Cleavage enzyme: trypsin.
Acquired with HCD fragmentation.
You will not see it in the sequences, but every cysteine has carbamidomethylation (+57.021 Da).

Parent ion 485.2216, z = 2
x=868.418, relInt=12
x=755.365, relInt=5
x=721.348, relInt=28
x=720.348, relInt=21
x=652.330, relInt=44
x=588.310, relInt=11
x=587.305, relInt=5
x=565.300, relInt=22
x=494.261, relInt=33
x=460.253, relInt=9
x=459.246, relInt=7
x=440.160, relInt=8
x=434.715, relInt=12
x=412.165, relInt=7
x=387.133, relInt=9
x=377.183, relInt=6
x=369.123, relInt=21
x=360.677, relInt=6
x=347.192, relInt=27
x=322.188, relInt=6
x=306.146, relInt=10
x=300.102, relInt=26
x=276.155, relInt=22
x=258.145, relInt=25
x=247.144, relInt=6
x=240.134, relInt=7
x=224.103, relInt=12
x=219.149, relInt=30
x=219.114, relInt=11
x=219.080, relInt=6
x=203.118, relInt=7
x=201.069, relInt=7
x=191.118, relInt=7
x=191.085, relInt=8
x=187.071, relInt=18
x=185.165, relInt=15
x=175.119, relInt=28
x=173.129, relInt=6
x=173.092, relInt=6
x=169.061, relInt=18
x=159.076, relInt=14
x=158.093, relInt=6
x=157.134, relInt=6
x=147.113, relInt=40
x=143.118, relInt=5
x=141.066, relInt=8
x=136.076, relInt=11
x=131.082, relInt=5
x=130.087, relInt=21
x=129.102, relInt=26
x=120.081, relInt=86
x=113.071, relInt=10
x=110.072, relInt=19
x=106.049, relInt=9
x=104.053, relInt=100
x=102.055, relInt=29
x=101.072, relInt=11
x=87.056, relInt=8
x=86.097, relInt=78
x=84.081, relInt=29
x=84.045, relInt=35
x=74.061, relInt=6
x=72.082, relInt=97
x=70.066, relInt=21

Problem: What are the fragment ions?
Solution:
| m/z | ion |
|---|---|
| 84.045 | imm. E-H2O |
| 84.081 | imm. K-NH3 |
| 102.055 | a1 |
| 104.053 | imm. M |
| 120.081 | imm. F |
| 129.102 | y1-H2O |
| 130.087 | y1-NH3 |
| 147.113 | y1 |
| 159.076 | a2 |
| 169.061 | b2-H2O |
| 187.071 | b2 |
| 191.085 | internal MS-CO |
| 191.118 | internal AF-CO |
| 201.069 | internal MS-H2O |
| 219.080 | internal MS |
| 219.114 | internal AF |
| 258.145 | y2-H2O |
| 276.155 | y2 |
| 300.102 | b3-H2O |
| 306.146 | internal SAF |
| 347.192 | y3 |
| 377.183 | internal SAFA |
| 387.133 | b4-H2O |
| 494.261 | y4 |
| 565.300 | y5 |
| 652.330 | y6 |

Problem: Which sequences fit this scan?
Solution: EGMSAFAEK
Match confidence: confident, 99%

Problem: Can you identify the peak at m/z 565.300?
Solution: m/z: 565.300 | Ion: y5 | Description: the last 5 residues (AFAEK), charge 1+

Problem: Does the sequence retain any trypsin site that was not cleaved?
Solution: No.

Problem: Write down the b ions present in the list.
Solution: b2.